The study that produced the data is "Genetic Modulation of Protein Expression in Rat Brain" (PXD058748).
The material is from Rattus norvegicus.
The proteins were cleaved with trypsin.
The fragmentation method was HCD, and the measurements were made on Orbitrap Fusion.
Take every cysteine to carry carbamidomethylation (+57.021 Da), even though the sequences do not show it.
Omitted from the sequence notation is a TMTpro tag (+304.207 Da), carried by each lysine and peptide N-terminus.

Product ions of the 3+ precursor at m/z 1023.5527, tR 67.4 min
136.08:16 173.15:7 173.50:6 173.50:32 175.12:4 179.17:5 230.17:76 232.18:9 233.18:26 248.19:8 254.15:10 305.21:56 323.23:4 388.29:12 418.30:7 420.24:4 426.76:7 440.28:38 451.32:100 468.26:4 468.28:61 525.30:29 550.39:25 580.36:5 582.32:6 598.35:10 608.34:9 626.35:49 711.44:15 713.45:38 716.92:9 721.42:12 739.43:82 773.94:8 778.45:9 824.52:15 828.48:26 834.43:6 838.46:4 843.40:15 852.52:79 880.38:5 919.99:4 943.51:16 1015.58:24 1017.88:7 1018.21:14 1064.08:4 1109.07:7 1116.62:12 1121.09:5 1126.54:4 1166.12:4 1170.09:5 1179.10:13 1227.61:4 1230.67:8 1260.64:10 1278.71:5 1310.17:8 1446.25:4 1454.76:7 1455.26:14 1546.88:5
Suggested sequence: YGTLIYTNYENGKDDYVK
Certainty: very strong
Also possible: none in contention
Formula: C122[13C]21H217N25[15N]6O42; Backbone bonds with an ion: 16 of 17; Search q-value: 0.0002; Organism: Rattus norvegicus; Observed mass: 3067.636 Da; Stretches of unproven order: G12-K13
Matched peaks: [(136.08, "immonium Y"), (305.21, "tag ion"), (440.28, "a1"), (451.32, "y1"), (468.28, "b1"), (525.30, "b2"), (550.39, "y2"), (598.35, "a3"), (608.34, "b3-H2O"), (626.35, "b3"), (711.44, "a4"), (713.45, "y3"), (716.92, "y7^2"), (721.42, "b4-H2O"), (739.43, "b4"), (773.94, "y8^2"), (824.52, "a5"), (828.48, "y4"), (838.46, "y9^2"), (852.52, "b5"), (919.99, "y10^2"), (943.51, "y5"), (1015.58, "b6"), (1017.88, "prec-NH3^3"), (1018.21, "prec-NH3^3 M+1"), (1109.07, "y13^2"), (1116.62, "b7"), (1121.09, "b14^2"), (1170.09, "b15-NH3^2"), (1230.67, "b8"), (1546.88, "y8")]